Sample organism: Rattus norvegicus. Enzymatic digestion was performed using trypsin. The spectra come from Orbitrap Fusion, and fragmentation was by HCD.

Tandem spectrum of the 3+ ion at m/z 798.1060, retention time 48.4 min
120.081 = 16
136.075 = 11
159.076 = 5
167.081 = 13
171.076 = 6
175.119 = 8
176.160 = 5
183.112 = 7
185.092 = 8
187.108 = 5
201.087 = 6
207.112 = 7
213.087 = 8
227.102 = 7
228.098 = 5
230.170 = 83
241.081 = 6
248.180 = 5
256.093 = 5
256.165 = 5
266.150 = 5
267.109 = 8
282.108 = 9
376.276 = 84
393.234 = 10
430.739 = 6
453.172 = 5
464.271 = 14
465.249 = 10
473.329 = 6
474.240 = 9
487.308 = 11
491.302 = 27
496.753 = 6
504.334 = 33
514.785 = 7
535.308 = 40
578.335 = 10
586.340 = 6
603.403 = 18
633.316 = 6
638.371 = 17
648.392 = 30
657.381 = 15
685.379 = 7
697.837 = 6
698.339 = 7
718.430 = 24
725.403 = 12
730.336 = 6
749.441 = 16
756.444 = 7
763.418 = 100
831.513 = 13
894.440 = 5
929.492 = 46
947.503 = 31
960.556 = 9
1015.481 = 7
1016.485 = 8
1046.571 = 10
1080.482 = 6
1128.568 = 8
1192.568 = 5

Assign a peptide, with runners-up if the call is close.
[TMT6plex]-YAAIDPSVVSAEELDVQK[TMT6plex] (confidence 99%)

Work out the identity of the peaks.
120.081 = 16 n/a
136.075 = 11 imm(Y)
159.076 = 5 int. SA
167.081 = 13 int. PS-H2O
171.076 = 6 n/a
175.119 = 8 n/a
176.160 = 5 n/a
183.112 = 7 n/a
185.092 = 8 int. PS
187.108 = 5 int. SV
201.087 = 6 int. AE
207.112 = 7 n/a
213.087 = 8 int. DP
227.102 = 7 n/a
228.098 = 5 n/a
230.170 = 83 tag ion
241.081 = 6 n/a
248.180 = 5 n/a
256.093 = 5 n/a
256.165 = 5 int. AAI
266.150 = 5 n/a
267.109 = 8 n/a
282.108 = 9 n/a
376.276 = 84 y1
393.234 = 10 b1
430.739 = 6 n/a
453.172 = 5 n/a
464.271 = 14 b2
465.249 = 10 n/a
473.329 = 6 n/a
474.240 = 9 n/a
487.308 = 11 y2-NH3
491.302 = 27 n/a
496.753 = 6 n/a
504.334 = 33 y2
514.785 = 7 n/a
535.308 = 40 b3
578.335 = 10 n/a
586.340 = 6 n/a
603.403 = 18 y3
633.316 = 6 n/a
638.371 = 17 n/a
648.392 = 30 b4
657.381 = 15 n/a
685.379 = 7 n/a
697.837 = 6 n/a
698.339 = 7 n/a
718.430 = 24 y4
725.403 = 12 n/a
730.336 = 6 n/a
749.441 = 16 n/a
756.444 = 7 n/a
763.418 = 100 b5
831.513 = 13 y5
894.440 = 5 n/a
929.492 = 46 n/a
947.503 = 31 b7
960.556 = 9 y6
1015.481 = 7 n/a
1016.485 = 8 n/a
1046.571 = 10 b8
1080.482 = 6 n/a
1128.568 = 8 n/a
1192.568 = 5 n/a